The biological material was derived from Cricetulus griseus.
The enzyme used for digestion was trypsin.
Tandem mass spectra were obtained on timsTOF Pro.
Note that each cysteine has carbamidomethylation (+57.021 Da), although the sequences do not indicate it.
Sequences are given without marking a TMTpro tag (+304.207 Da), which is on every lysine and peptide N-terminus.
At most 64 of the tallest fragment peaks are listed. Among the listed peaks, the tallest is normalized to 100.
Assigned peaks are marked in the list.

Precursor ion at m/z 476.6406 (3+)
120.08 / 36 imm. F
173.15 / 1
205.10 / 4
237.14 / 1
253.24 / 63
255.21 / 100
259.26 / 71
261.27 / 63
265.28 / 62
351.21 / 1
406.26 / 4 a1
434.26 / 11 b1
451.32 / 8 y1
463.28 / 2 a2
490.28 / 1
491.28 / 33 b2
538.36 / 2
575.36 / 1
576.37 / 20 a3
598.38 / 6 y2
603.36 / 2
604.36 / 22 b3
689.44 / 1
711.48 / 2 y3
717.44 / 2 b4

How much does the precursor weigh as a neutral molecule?
The expression (m/z − 1.00728) × 3 evaluates to 1426.900 Da.

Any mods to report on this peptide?
No, none to report.

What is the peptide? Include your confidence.
EGIILFK (0.99)

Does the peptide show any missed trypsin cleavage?
Missed cleavages: none.

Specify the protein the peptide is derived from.
Lupus La protein homolog (Ssb, G3GU92), residues 269 to 275.

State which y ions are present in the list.
y1, y2 and y3.

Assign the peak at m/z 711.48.
m/z 711.48 is labelled y3, which refers to the last 3 residues (LFK), charge 1+.